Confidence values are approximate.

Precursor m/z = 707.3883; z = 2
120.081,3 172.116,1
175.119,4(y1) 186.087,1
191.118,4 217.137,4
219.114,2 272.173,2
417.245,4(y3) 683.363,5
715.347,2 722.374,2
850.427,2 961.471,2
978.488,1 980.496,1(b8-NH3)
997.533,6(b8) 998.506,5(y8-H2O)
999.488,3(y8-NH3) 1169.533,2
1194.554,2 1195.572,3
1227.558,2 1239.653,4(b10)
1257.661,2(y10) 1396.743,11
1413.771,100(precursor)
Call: RIQLLEEDLER (90%)
Mods: none

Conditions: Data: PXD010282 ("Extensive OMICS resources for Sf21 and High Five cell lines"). Species in the dataset: Spodoptera frugiperda and Trichoplusia ni. Sample details: strain: High Five; material: cells; extract: tryptic peptides, high pH reversed-phase prefractionated; method: MaxQuant Andromeda peak list, HCD FTMS. The proteins had been digested by trypsin. The peak lists were processed by MaxQuant, which moves fragments of known charge to their 1+ m/z.